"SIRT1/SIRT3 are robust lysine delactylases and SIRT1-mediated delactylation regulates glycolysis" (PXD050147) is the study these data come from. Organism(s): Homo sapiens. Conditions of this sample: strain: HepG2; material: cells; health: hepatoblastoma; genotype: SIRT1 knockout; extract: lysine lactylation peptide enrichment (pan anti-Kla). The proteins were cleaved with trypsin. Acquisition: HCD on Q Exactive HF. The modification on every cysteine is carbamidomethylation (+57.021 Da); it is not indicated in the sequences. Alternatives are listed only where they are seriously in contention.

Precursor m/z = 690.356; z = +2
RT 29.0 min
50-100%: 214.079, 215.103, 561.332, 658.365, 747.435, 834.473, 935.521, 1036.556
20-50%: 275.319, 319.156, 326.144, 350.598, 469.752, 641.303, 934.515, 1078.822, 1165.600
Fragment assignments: 215.103 b2+, 561.332 y4+, 747.435 y6+, 834.473 y7+, 935.521 y8+, 1036.556 y9+, 1165.600 y10+
Leading candidate: DVETTSSVSVK[+72.0211]R
Est. probability: 90%
Modifications: lactylation on K11
Chemical formula: C56H98N16O24
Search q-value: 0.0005
Species: Homo sapiens
Measured neutral mass: 1378.697 Da
Stretches of unproven order: D1-V2, S7-V8, S9-R12